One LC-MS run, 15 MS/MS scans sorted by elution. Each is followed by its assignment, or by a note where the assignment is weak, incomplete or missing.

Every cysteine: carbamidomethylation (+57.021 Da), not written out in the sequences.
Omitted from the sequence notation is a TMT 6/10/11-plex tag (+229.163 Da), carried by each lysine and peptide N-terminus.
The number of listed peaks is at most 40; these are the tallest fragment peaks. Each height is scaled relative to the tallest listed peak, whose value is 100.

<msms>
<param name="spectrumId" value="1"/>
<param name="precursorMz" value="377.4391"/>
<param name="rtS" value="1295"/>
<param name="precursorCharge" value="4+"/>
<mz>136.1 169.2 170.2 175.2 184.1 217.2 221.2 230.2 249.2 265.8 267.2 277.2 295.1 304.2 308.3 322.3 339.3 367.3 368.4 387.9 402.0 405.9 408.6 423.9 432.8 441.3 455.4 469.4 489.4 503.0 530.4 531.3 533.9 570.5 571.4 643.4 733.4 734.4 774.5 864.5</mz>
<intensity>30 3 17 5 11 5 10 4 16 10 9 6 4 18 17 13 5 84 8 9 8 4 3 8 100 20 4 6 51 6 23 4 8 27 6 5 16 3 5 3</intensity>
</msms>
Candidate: HYLMYEHER - high, 99%
Intensity explained: 75%
Peaks accounted for: 175.2 [y1], 304.2 [y2], 441.3 [y3], 221.2 [y3 2+], 733.4 [y5], 864.5 [y6], 432.8 [y6 2+], 489.4 [y7 2+], 184.1 [b1 2+], 530.4 [b2], 265.8 [b2 2+], 643.4 [b3], 322.3 [b3 2+], 774.5 [b4], 387.9 [b4 2+], 469.4 [b5 2+], 533.9 [b6 2+], 423.9 [y6-H2O 2+], 339.3 [a1], 367.3 [b1 or y5 2+], 136.1 [immonium Y], 531.3 [b2 M+1], 734.4 [y5 M+1]

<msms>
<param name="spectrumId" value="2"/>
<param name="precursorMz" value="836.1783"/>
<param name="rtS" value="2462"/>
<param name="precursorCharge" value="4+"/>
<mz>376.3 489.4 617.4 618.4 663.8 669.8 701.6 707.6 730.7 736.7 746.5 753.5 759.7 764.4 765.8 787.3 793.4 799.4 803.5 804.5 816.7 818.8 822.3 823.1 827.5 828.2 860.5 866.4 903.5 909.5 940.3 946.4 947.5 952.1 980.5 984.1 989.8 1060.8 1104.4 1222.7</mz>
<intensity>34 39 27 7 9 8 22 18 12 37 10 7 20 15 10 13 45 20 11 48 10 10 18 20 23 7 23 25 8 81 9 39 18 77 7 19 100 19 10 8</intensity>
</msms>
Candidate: SKNEDRGEEEAESSISSTSNEQLK - high, 99%
Intensity explained: 60%
Peaks accounted for: 376.3 [y1], 489.4 [y2], 617.4 [y3], 746.5 [y4], 860.5 [y5], 947.5 [y6], 1222.7 [y9], 669.8 [b14 3+], 1060.8 [b15 2+], 707.6 [b15 3+], 1104.4 [b16 2+], 736.7 [b16 3+], 799.4 [b18 3+], 828.2 [b19 3+], 866.4 [b20 3+], 909.5 [b21 3+], 989.8 [b23 3+], 952.1 [b22 3+ or b13-NH3 2+], 618.4 [y3 M+1]

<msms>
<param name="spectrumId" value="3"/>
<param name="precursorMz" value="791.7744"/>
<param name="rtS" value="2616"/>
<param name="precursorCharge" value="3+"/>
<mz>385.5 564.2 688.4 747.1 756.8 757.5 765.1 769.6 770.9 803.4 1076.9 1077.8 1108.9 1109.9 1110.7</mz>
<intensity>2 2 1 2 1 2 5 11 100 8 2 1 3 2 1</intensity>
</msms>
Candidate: EEAEAM[Oxidation]NNLKPPQAK - low, 60%
Peaks accounted for: 769.6 [y5], 385.5 [y5 2+], 564.2 [y6 2+], 688.4 [b4], 803.4 [b10 2+], 1108.9 [y6-H2O], 1109.9 [y6-H2O M+1]

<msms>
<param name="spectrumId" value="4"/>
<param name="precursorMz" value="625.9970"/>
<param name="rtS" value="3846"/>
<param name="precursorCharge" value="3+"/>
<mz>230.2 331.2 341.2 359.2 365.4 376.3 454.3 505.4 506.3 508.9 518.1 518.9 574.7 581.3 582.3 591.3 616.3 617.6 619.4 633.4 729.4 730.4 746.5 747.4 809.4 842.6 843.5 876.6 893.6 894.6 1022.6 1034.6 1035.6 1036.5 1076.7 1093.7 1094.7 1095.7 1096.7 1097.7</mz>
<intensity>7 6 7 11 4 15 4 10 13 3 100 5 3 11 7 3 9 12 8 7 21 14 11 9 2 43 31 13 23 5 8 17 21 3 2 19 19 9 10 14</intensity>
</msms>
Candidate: EEQLIPQDIPDGHR - fairly high, 90%
Intensity explained: 41%
Peaks accounted for: 581.3 [y5], 809.4 [y7], 1034.6 [y9], 518.1 [y9 2+], 359.2 [b1], 616.3 [b3], 729.4 [b4], 842.6 [b5], 508.9 [y9-H2O 2+], 331.2 [a1]

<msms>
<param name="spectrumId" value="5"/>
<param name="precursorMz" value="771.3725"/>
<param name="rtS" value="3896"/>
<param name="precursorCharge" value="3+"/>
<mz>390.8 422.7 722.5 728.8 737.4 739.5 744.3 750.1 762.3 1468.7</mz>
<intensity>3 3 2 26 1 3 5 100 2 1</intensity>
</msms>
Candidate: M[Oxidation]VRPDNCPEELYQLM[Oxidation]R - low, 60%
Peaks accounted for: 1468.7 [y11], 422.7 [b5 2+], 728.8 [b10-NH3 2+ or b10-H2O 2+]

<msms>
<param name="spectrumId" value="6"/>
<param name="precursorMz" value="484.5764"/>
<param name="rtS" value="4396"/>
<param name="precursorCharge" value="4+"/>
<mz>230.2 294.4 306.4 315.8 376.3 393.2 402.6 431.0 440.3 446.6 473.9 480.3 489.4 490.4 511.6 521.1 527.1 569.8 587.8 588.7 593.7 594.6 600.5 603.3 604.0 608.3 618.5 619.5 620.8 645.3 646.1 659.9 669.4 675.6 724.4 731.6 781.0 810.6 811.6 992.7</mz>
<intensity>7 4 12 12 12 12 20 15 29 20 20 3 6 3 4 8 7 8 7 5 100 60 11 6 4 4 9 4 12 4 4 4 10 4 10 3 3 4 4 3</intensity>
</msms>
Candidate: KKPYLELK - high, 99%
Intensity explained: 45%
Peaks accounted for: 376.3 [y1], 489.4 [y2], 618.5 [y3], 731.6 [y4], 294.4 [b1 2+], 402.6 [b4 3+], 659.9 [b5 2+], 440.3 [b5 3+], 724.4 [b6 2+], 600.5 [y3-H2O], 593.7 [b4-H2O 2+], 480.3 [precursor-H2O 4+], 619.5 [y3 M+1]

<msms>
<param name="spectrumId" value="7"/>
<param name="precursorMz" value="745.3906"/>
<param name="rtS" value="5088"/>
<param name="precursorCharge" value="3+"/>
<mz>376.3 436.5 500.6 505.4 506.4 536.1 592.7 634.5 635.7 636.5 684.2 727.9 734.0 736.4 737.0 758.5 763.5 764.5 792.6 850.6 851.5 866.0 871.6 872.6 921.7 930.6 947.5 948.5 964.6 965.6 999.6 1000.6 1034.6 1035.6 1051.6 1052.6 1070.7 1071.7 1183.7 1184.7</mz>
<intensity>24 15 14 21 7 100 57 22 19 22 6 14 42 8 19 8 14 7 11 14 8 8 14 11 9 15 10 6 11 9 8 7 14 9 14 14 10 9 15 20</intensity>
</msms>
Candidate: EVNEGIQALSNSEEEK - high, 99%
Intensity explained: 63%
Peaks accounted for: 376.3 [y1], 505.4 [y2], 634.5 [y3], 763.5 [y4], 850.6 [y5], 964.6 [y6], 1051.6 [y7], 758.5 [b5], 871.6 [b6], 999.6 [b7], 1070.7 [b8], 536.1 [b8 2+], 1183.7 [b9], 592.7 [b9 2+], 736.4 [b12 2+], 947.5 [y6-NH3], 1034.6 [y7-NH3], 684.2 [b11-H2O 2+], 506.4 [y2 M+1], 764.5 [y4 M+1], 851.5 [y5 M+1], 948.5 [y6-NH3 M+1], 965.6 [y6 M+1], 1035.6 [y7-NH3 M+1]

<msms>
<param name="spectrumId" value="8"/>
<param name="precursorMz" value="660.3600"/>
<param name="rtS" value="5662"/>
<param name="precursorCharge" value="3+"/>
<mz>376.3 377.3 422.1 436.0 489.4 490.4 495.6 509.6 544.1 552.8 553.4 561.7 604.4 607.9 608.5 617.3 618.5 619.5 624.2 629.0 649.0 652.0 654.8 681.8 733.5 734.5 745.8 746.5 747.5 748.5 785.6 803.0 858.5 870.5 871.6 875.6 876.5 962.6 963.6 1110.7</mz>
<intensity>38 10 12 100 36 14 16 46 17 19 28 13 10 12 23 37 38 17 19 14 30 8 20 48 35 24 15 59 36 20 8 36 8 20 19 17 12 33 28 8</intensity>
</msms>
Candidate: FQVEHFSQEELK - high, 99%
Intensity explained: 64%
Peaks accounted for: 376.3 [y1], 489.4 [y2], 618.5 [y3], 747.5 [y4], 875.6 [y5], 962.6 [y6], 624.2 [y8 2+], 604.4 [b3], 733.5 [b4], 870.5 [b5], 436.0 [b5 2+], 509.6 [b6 2+], 552.8 [b7 2+], 617.3 [b8 2+], 681.8 [b9 2+], 745.8 [b10 2+], 858.5 [y5-NH3], 607.9 [b8-H2O 2+], 654.8 [precursor-H2O 3+], 490.4 [y2 M+1], 619.5 [y3 M+1], 748.5 [y4 M+1]

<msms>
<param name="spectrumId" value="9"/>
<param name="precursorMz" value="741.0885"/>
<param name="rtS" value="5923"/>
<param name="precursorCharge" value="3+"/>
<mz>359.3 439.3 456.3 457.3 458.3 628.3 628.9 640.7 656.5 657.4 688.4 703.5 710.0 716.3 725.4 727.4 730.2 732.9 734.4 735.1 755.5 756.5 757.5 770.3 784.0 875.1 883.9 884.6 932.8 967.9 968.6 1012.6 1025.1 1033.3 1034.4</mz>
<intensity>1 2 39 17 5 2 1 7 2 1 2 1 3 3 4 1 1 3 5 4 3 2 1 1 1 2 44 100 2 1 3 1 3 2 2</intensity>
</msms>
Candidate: EVVVVGATNRPDALDPALR - fairly high, 90%
Intensity explained: 32%
Peaks accounted for: 456.3 [y4], 656.5 [b4], 883.9 [b15 2+], 439.3 [y4-NH3]

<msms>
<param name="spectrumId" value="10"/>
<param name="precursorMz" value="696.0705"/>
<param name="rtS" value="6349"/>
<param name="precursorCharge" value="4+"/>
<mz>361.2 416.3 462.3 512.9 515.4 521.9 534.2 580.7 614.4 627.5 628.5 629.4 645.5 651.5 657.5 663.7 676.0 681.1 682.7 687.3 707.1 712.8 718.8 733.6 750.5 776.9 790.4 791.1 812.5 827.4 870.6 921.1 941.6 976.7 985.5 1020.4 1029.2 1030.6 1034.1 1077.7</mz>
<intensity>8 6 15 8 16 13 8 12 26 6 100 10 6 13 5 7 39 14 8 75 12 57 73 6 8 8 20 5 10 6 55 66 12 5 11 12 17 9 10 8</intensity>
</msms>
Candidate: VGELPSETCNDFHPM[Oxidation]FFTHDR - high, 99%
Intensity explained: 58%
Peaks accounted for: 676.0 [y10 2+], 733.6 [y11 2+], 870.6 [y13 2+], 580.7 [y13 3+], 921.1 [y14 2+], 614.4 [y14 3+], 985.5 [y15 2+], 1029.2 [y16 2+], 1077.7 [y17 2+], 718.8 [y17 3+], 515.4 [b3], 628.5 [b4], 812.5 [b6], 941.6 [b7], 976.7 [y15-H2O 2+], 629.4 [b4 M+1]

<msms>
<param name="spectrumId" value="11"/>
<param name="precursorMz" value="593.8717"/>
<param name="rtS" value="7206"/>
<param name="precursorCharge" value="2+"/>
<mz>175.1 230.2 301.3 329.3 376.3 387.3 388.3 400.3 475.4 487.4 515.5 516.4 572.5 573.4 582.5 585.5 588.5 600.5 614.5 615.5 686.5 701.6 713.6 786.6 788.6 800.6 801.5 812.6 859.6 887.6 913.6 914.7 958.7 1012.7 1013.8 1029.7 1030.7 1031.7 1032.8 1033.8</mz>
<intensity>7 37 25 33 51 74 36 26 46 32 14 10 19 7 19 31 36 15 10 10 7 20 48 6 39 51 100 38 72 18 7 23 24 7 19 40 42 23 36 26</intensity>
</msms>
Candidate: ATLVADLVR - high, 99%
Intensity explained: 19%
Peaks accounted for: 175.1 [y1], 387.3 [y3], 301.3 [b1], 515.5 [b3], 614.5 [b4], 800.6 [b6], 913.6 [b7], 1012.7 [b8], 487.4 [a3]

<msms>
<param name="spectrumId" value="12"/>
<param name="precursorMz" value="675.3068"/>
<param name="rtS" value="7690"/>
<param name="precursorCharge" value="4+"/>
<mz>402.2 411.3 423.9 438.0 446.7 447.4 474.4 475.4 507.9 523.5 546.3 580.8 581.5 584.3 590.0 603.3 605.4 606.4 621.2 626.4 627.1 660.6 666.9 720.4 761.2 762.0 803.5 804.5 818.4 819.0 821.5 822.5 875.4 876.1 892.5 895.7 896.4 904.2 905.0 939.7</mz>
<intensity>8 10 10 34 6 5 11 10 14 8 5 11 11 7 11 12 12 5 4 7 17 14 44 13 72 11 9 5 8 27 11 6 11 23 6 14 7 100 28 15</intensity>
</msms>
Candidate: MIMDTAGNDPYCFVEFHEHR - fairly high, 90%
Intensity explained: 52%
Peaks accounted for: 761.2 [y11 2+], 507.9 [y11 3+], 818.4 [y12 2+], 546.3 [y12 3+], 875.4 [y13 2+], 584.3 [y13 3+], 904.2 [y14 2+], 603.3 [y14 3+], 939.7 [y15 2+], 660.6 [y16 3+], 474.4 [b2], 605.4 [b3], 720.4 [b4], 821.5 [b5], 892.5 [b6], 803.5 [b5-H2O], 606.4 [b3 M+1], 804.5 [b5-H2O M+1], 822.5 [b5 M+1]

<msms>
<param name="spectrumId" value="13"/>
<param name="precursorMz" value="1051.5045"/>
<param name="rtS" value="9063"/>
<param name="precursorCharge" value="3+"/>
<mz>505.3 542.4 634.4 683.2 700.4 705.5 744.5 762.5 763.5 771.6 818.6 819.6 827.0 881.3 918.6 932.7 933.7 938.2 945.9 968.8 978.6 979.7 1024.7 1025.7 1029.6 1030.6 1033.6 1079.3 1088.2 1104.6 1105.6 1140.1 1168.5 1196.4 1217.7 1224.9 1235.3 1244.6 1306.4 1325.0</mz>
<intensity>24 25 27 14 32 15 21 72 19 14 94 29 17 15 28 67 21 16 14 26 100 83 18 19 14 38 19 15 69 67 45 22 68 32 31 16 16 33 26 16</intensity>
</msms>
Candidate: QALYLCPSTCSDYM[Oxidation]LGDGIQEEK - high, 99%
Intensity explained: 74%
Peaks accounted for: 505.3 [y2], 634.4 [y3], 762.5 [y4], 932.7 [y6], 1104.6 [y8], 1217.7 [y9], 683.2 [y10 2+], 945.9 [y14 2+], 1088.2 [y17 2+], 1168.5 [y18 2+], 1224.9 [y19 2+], 1306.4 [y20 2+], 542.4 [b3], 705.5 [b4], 818.6 [b5], 978.6 [b6], 968.8 [b14 2+], 1196.4 [b19 2+], 1325.0 [b21 2+], 744.5 [y4-H2O], 1029.6 [y7-H2O], 1030.6 [y7-NH3 or y16-H2O 2+], 763.5 [y4 M+1], 819.6 [b5 M+1], 933.7 [y6 M+1], 1105.6 [y8 M+1]

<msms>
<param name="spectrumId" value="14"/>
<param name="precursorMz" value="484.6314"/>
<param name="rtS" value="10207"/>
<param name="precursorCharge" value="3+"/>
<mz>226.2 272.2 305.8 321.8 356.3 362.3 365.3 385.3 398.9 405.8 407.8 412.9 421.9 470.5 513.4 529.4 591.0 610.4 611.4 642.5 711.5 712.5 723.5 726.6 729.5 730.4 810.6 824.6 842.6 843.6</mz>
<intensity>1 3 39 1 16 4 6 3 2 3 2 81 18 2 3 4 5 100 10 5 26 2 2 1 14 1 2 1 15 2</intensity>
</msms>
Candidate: DIALSLPQLPR - high, 99%
Intensity explained: 97%
Peaks accounted for: 272.2 [y2], 385.3 [y3], 513.4 [y4], 610.4 [y5], 305.8 [y5 2+], 723.5 [y6], 362.3 [y6 2+], 810.6 [y7], 405.8 [y7 2+], 529.4 [b3], 642.5 [b4], 729.5 [b5], 365.3 [b5 2+], 842.6 [b6], 421.9 [b6 2+], 591.0 [b9 2+], 711.5 [b5-H2O], 356.3 [b5-H2O 2+], 412.9 [b6-H2O 2+], 611.4 [y5 M+1], 712.5 [b5-H2O M+1], 730.4 [b5 M+1], 843.6 [b6 M+1]

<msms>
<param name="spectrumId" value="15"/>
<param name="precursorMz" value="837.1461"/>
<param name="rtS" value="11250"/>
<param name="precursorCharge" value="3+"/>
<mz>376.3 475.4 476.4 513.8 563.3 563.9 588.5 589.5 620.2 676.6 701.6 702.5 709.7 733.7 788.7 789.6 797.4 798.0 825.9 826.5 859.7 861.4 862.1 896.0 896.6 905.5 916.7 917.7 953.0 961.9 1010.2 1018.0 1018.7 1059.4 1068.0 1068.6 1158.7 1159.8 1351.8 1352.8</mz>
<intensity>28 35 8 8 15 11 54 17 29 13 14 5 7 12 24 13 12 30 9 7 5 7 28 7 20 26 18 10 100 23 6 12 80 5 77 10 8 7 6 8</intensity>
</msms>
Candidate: GHVECVDVLINQGASILVK - high, 99%
Intensity explained: 71%
Peaks accounted for: 376.3 [y1], 475.4 [y2], 588.5 [y3], 701.6 [y4], 788.7 [y5], 859.7 [y6], 916.7 [y7], 1158.7 [y9], 513.8 [b7 2+], 563.3 [b8 2+], 620.2 [b9 2+], 1351.8 [b10], 676.6 [b10 2+], 797.4 [b12 2+], 825.9 [b13 2+], 861.4 [b14 2+], 961.9 [b16 2+], 1018.0 [b17 2+], 1068.0 [b18 2+], 896.0 [b15-H2O 2+], 733.7 [b11 2+ or y12-H2O 2+], 953.0 [b16-H2O 2+ or b16-NH3 2+], 476.4 [y2 M+1], 589.5 [y3 M+1], 702.5 [y4 M+1], 789.6 [y5 M+1], 917.7 [y7 M+1], 1159.8 [y9 M+1]

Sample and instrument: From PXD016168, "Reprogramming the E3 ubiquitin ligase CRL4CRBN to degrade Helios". This one is from Homo sapiens. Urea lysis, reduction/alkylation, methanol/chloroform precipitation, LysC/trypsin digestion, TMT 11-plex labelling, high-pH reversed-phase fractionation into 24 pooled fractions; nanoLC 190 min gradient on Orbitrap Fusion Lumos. The sample: run type: fraction series; strain: Jurkat; material: cells; health: T-cell acute lymphoblastic leukemia cell line; time: 4 hours; tmt channels: vehicle (DMSO) x3, ALV1 1 µM, ALV2 1 µM; fraction: 16. Digestion protease: trypsin. Instrument and fragmentation method: Orbitrap Fusion Lumos, CID. Fragments were measured at unit resolution, so match them within 0.5 m/z.